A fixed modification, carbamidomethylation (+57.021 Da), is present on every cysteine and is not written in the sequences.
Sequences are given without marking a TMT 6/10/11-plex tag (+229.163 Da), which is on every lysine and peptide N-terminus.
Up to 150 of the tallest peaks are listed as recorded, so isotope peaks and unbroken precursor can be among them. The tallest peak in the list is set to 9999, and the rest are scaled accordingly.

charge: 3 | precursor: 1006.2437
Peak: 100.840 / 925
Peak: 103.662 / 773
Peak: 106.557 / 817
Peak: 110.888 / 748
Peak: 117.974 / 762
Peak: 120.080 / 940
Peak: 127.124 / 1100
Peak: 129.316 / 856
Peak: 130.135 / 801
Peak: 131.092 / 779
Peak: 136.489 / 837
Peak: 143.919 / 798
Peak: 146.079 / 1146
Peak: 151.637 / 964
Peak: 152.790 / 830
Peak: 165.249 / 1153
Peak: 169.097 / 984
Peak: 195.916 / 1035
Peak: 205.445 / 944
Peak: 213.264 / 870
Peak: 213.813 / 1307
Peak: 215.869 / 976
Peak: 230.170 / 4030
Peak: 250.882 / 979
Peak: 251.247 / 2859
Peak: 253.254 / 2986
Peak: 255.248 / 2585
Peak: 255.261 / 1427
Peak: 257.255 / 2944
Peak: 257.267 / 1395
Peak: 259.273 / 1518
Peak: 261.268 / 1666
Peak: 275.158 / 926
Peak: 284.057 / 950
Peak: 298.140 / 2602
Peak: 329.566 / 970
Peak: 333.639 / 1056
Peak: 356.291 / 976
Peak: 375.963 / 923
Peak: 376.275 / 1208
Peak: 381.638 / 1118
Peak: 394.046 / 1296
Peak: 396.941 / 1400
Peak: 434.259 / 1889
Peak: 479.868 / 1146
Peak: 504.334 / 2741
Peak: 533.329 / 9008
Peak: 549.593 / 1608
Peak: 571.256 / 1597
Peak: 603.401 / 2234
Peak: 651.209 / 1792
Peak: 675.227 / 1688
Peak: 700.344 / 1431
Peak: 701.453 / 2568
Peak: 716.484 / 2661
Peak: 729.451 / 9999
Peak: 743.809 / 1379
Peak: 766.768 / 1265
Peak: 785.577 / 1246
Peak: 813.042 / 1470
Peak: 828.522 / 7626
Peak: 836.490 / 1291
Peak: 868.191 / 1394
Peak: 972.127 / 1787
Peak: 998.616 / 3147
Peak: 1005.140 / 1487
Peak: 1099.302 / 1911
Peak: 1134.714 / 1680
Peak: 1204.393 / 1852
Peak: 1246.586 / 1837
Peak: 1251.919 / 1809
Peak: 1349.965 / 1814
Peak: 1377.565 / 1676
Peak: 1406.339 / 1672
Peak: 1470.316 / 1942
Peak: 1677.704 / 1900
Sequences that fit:
1. FGVPVVVAVNSFATDTPAEVALVQK 90%
PTMs: only the fixed ones
Chemical formula: C134[13C]8H228N30[15N]2O39
Mass error: +1.4 ppm
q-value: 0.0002
Protein: C-1-tetrahydrofolate synthase, cytoplasmic (MGAL_10B025990, A0A8B6GBK5)
Order not fixed by the main ion series: F1-G2, P4-V5, V7-A8, V9-A21
Peak annotations: Imm-F at 120.080; tag reporter at 127.124; tag reporter at 130.135; cleaved tag at 230.170; internal-PAE at 298.140; y1 at 376.275; b2 at 434.259; y2 at 504.334; b3 at 533.329; y3 at 603.401; a5 at 701.453; y4 at 716.484; b5 at 729.451; b6 at 828.522; b8 at 998.616

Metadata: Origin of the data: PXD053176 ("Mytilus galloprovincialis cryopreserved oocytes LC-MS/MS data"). Derived from Mytilus galloprovincialis. The sample: material: oocytes; multiplexed conditions: seawater control, DMSO 1.5 M, ethylene glycol 1.5 M, each cryoprotectant with flash freezing or monitored slow freezing; fraction: 7. The proteins had been digested by trypsin. Which instrument? LTQ Orbitrap Elite.